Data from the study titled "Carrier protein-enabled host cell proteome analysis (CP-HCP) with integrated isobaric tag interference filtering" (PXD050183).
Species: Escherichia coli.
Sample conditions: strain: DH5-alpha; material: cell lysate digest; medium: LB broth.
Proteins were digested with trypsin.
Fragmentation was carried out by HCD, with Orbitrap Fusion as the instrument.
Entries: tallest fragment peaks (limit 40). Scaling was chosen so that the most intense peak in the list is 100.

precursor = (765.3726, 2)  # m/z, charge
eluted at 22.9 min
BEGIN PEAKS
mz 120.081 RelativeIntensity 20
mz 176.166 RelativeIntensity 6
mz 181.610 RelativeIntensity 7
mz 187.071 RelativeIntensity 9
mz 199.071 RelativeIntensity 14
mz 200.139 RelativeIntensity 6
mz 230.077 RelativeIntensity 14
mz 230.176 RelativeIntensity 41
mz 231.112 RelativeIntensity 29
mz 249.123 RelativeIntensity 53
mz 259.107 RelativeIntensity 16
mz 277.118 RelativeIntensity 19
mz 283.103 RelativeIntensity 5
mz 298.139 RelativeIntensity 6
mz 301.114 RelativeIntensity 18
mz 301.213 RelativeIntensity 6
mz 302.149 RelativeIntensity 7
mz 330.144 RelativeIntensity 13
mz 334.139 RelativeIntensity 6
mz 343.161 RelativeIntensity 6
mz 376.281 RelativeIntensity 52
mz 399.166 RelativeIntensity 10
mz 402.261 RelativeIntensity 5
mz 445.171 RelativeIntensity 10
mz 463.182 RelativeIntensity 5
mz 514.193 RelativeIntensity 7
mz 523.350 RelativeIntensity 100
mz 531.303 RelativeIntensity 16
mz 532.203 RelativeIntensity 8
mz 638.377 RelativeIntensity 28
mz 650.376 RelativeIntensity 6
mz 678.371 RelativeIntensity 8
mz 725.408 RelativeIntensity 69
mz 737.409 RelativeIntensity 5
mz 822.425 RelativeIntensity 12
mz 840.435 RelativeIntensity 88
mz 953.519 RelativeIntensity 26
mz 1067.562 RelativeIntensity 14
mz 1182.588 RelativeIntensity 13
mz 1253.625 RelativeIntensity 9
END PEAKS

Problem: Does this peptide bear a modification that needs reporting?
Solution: Yes, namely a TMT 6/10/11-plex tag on K11.

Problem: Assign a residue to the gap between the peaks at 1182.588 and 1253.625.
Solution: With a residue mass of 71.037, alanine (A) matches the gap of 71.037.

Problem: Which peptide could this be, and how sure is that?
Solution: EFADNLDSDFK(+229.16)
Certainty: confident
Could also be: none

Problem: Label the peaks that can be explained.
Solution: y_1 = 376.281, y_2 = 523.350, y_3 = 638.377, y_4 = 725.408, y_5 = 840.435, y_6 = 953.519, y_7 = 1067.562, y_8 = 1182.588, y_9 = 1253.625, b_2 = 277.118, b_4 = 463.182, y_5-H2O = 822.425, b_2-H2O = 259.107, b_3-H2O = 330.144, b_4-H2O = 445.171, a_2 = 249.123, AD internal = 187.071, DN internal = 230.077, ADN internal = 301.114, FAD internal = 334.139, DNL internal = 343.161, immonium F = 120.081

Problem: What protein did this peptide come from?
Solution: Small ribosomal subunit protein uS3 (rpsC, P0A7V5), residues 28 to 38.

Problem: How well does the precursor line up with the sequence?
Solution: Error in ppm: +3.8 (calculated m/z 765.3697).

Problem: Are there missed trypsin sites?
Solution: No missed cleavages.